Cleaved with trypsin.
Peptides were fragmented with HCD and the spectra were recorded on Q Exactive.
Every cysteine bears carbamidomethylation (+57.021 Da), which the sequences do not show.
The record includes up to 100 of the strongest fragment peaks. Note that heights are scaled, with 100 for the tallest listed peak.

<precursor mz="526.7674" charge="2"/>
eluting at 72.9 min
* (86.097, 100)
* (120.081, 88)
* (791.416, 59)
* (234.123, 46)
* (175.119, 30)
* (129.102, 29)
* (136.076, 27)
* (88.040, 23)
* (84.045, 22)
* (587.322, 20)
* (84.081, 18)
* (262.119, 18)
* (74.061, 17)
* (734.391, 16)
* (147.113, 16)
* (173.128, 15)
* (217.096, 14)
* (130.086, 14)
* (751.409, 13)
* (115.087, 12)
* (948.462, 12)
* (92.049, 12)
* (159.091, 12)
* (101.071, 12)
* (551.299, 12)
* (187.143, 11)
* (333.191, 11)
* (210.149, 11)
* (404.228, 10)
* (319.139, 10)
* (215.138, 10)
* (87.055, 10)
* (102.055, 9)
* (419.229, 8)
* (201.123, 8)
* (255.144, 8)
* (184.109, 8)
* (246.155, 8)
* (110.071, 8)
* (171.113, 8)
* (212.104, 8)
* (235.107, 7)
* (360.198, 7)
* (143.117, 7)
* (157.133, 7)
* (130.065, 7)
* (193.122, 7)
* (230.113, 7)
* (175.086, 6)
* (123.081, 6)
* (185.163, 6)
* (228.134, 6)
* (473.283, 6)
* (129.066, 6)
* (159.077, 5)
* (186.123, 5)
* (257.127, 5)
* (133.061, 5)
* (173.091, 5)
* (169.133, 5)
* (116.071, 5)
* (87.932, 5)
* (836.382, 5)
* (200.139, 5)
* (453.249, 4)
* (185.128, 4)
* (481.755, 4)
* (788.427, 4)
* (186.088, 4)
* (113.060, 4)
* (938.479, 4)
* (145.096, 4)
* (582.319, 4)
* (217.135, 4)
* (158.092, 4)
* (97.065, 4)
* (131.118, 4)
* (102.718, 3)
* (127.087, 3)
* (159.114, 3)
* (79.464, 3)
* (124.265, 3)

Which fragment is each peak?
175.119 is y(1) +R, 246.155 is y(2) +A, 360.198 is y(3) +N, 473.283 is y(4) +I, 587.322 is y(5) +N, 734.391 is y(6) +F, 791.416 is y(7) +G, 938.479 is y(8) +F, 262.119 is b(2) +NF, 319.139 is b(3) +G, 158.092 is y(1)-NH3, 87.055 is a(1), 234.123 is a(2), 186.088 is internal-NA, 200.139 is internal-NI-CO, 228.134 is internal-NI, 86.097 is L/I immonium, 120.081 is F immonium

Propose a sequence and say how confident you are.
NFGFNINAR
ID confidence: 99%

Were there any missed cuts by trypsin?
No site was missed.

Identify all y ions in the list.
y1, y2, y3, y4, y5, y6, y7 and y8.

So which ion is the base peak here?
m/z 86.097, ion L/I immonium, the immonium ion of leucine or isoleucine.